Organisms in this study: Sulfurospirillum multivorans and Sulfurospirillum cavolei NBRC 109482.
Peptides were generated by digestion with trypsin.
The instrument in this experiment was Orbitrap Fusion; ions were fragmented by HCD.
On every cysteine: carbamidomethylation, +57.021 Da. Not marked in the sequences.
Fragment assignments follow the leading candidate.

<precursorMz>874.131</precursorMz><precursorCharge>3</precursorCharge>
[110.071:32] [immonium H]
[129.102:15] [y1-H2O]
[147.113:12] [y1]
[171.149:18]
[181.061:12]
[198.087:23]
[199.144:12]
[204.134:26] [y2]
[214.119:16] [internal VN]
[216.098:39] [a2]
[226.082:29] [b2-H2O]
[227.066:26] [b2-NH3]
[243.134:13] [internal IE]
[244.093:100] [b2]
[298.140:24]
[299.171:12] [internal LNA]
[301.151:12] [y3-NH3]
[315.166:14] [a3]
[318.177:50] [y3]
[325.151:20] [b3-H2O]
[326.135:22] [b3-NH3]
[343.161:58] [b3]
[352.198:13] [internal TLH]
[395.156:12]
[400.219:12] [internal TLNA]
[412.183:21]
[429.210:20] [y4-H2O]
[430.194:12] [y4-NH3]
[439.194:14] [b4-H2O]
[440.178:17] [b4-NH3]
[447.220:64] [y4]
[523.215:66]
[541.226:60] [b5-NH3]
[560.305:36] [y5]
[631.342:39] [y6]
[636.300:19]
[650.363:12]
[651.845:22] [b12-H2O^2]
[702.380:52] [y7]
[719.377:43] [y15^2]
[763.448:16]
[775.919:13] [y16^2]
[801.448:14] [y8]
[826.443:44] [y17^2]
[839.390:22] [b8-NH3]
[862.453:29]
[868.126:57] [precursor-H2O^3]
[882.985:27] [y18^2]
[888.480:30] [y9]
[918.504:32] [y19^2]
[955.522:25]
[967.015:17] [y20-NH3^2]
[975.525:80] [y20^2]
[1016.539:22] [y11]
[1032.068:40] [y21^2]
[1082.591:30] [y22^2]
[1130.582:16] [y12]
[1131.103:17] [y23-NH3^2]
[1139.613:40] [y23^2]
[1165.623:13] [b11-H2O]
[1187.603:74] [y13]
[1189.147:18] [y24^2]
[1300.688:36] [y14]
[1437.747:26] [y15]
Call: QDVNTLNAITLHLGNGASVAAIENGK
Reliability: 99%
Modifications: none | Calculated monoisotopic mass: 2619.3616 Da | Explained intensity: 84% | Protein match: Acetate kinase (ackA, A0AA86ALM5) | Taxon: Sulfurospirillum multivorans | Measured neutral mass: 2619.371 Da